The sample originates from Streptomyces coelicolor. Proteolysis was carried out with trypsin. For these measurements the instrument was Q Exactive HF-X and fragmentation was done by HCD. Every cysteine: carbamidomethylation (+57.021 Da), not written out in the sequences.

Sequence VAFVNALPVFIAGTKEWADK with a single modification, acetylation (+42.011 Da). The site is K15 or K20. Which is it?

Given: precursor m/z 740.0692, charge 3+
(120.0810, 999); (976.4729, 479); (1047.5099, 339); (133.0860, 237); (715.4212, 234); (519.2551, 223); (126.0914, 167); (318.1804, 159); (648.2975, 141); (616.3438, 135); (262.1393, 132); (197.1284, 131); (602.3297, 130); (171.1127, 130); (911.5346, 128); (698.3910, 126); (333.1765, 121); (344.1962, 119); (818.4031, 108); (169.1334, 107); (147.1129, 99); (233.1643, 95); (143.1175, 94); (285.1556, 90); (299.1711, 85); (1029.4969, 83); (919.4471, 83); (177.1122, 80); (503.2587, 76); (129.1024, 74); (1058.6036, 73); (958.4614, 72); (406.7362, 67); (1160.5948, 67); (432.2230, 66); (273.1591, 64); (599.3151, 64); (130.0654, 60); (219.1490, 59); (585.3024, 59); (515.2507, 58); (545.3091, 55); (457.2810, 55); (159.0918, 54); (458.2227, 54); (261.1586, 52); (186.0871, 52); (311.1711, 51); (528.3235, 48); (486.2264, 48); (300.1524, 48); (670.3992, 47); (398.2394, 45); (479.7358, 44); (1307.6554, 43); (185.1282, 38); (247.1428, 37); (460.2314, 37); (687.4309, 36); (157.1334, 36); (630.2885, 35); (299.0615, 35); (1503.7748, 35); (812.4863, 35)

The site is K15, and the peptide is written VAFVNALPVFIAGTK(ac)EWADK. Putting the modification on K15 matches y2 at 262.1393, y4 at 519.2551 and y5 at 648.2975; putting it on K20 does not.

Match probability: 0.99
Annotation: 120.0810 [imm F]; 126.0914 [imm K(ac)-NH3]; 129.1024 [y1-H2O]; 143.1175 [a2]; 147.1129 [y1]; 157.1334 [internal AL-CO]; 159.0918 [imm W]; 169.1334 [internal PV-CO]; 171.1127 [b2]; 185.1282 [internal AL]; 186.0871 [internal NA]; 197.1284 [internal PV]; 219.1490 [internal FV-CO]; 233.1643 [internal FI-CO]; 247.1428 [internal FV]; 261.1586 [internal FI]; 262.1393 [y2]; 285.1556 [internal VNA]; 299.1711 [internal NAL]; 318.1804 [b3]; 333.1765 [y3]; 344.1962 [internal PVF]; 398.2394 [internal VNAL]; 432.2230 [internal AFVN]; 457.2810 [internal LPVF]; 458.2227 [internal GTK(ac)E]; 460.2314 [y7++]; 479.7358 [y8-H2O++]; 515.2507 [y9-H2O++]; 519.2551 [y4]; 585.3024 [b6-NH3]; 602.3297 [b6]; 630.2885 [y5-H2O]; 648.2975 [y5]; 698.3910 [b7-NH3]; 818.4031 [y6]; 911.5346 [b9]; 919.4471 [y7]; 958.4614 [y8-H2O]; 976.4729 [y8]; 1029.4969 [y9-H2O]; 1047.5099 [y9]; 1058.6036 [b10]; 1160.5948 [y10]; 1307.6554 [y11]; 1503.7748 [y13]